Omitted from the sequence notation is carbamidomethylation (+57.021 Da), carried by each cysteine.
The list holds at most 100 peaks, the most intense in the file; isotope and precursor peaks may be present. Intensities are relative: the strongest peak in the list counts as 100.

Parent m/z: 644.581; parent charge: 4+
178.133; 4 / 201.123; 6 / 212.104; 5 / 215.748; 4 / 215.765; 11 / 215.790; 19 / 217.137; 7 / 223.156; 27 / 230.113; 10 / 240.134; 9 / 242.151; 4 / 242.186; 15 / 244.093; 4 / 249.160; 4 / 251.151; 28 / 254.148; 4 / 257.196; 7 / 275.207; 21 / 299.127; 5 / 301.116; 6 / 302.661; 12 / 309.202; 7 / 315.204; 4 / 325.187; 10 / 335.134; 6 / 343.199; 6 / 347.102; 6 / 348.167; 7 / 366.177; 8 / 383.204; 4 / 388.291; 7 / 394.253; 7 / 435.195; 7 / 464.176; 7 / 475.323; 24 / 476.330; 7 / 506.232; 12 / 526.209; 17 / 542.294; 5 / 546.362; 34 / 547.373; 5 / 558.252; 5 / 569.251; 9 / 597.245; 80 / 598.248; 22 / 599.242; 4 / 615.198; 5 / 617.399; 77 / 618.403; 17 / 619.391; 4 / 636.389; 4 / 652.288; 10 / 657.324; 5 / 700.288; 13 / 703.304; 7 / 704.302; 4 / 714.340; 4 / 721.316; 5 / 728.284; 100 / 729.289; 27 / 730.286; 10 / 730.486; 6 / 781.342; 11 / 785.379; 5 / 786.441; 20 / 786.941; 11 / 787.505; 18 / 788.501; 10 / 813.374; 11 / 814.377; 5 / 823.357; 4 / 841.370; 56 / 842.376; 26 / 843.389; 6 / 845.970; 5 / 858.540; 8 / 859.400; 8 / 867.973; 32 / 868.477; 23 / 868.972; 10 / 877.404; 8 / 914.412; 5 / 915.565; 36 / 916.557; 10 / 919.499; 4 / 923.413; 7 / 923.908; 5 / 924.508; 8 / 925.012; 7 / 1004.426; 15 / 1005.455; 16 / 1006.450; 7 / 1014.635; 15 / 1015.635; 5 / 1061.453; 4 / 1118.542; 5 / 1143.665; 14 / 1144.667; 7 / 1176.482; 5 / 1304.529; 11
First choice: HIDCAMIYGNEKEVGAGIAASLKK
Probability: 99%
Molecular formula: C111H183N31O35S2
Monoisotopic mass: 2574.2934 Da
Cleavages seen: 20 of 23
Precursor neutral mass: 2574.295 Da
Stretches of unproven order: H1-I2, N10-E11
Fragment matches:
728.284  b6
597.245  b5
617.399  y6
841.370  b7
915.565  y10
546.362  y5
867.973  y17 2+
251.151  b2
223.156  a2
729.289  b6 isotope
842.376  b7 isotope
475.323  y4
868.477  y17 2+ isotope
598.248  b5 isotope
275.207  y2
786.441  y16 2+
787.505  y8
618.403  y6 isotope
526.209  b4
1014.635  y11
1004.426  b8
242.186  int(LK)
1143.665  y12
700.288  a6
813.374  a7
781.342  b13 2+
1304.529  b11
786.941  y16 2+ isotope
868.972  y17 2+ 2nd isotope
230.113  int(AAS)
730.286  b6 2nd isotope
569.251  a5
366.177  b3
924.508  y18 2+
858.540  y9
388.291  y3
257.196  y2-H2O
464.176  int(YGNE)
1144.667  y12 isotope
476.330  y4 isotope
348.167  b3-H2O
925.012  y18 2+ isotope
309.202  y6 2+
394.253  y8 2+
923.413  b17 2+
343.199  int(IAAS)
730.486  y7
335.134  int(YGN)
347.102  int(DCA)
201.123  int(SL)
301.116  int(GNE)
212.104  int(AAS-H2O)
1015.635  y11 isotope
923.908  b17 2+ isotope
814.377  a7 isotope
299.127  b5 2+
914.412  b17-H2O 2+
823.357  b7-H2O
242.151  int(AGI)
244.093  int(NE)
636.389  y13 2+
1061.453  b9

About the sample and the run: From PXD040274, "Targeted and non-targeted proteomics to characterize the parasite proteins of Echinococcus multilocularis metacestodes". The analysed material came from Echinococcus multilocularis. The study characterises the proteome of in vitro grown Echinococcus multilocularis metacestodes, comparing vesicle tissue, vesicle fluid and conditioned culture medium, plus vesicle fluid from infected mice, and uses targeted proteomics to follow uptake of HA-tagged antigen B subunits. The peptides come from proteins digested with trypsin. Peptides were fragmented with HCD.